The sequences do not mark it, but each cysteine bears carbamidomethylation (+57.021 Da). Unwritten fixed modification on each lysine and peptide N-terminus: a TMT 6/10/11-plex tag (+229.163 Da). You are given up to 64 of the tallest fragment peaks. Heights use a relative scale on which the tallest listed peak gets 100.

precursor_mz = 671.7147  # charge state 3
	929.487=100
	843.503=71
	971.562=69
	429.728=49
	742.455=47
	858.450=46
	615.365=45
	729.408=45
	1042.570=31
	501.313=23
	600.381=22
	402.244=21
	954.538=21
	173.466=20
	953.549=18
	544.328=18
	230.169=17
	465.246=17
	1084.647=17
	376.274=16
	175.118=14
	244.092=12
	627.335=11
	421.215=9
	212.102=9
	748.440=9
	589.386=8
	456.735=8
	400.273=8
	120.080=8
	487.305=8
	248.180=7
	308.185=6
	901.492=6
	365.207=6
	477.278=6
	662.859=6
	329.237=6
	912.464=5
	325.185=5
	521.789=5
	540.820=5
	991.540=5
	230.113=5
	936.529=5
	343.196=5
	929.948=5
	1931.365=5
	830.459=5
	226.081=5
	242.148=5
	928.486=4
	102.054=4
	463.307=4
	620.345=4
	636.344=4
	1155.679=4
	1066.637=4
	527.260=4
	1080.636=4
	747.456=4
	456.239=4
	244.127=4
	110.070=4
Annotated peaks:
- y1+, 175.118
- y4+, 402.244
- y5+, 501.313
- y6+, 600.381
- y8+, 742.455
- y9+, 843.503
- y10+, 971.562
- y11+, 1084.647
- y12+, 1155.679
- b1+, 329.237
- b2+, 400.273
- b3+, 487.305
- b4+, 544.328
- b5+, 615.365
- b6+, 729.408
- b7+, 858.450
- b8+, 929.487
- b9+, 1042.570
- y10-H2O+, 953.549
- y10-NH3+, 954.538
- y10-H2O++, 477.278
- y11-H2O+, 1066.637
- b8-NH3+, 912.464
- a7+, 830.459
- a8+, 901.492
- int QT-H2O, 212.102
- int NE-H2O, 226.081
- int QT, 230.113
- int IQ, 242.148
- int NE, 244.092
- int TAA, 244.127
- int IQT-H2O, 325.185
- int IQT, 343.196
- imm. E, 102.054
- cleaved tag, 230.169
First choice: VASGANEAIQTAAVVGAVR
Probability correct: 99%
Calculated mass: 2012.1217 Da
Share of listed intensity explained: 75%
Bond coverage: 15 of 18
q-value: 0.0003
Source protein: Replication factor C subunit 3 (CTHT_0000720, G0RYV6)
Taxon: Chaetomium thermophilum
Neutral mass: 2012.122 Da

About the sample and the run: Sample origin: Thermochaetoides thermophila. Recorded for this sample: strain: CGMCC 3.17990; material: mycelium; medium: CCM medium; time: 3 days growth; temperature: 30, 50 and 55 °C mixed in one TMT set; fraction: 12. The digestion used trypsin. These are HCD spectra acquired on Q Exactive Plus.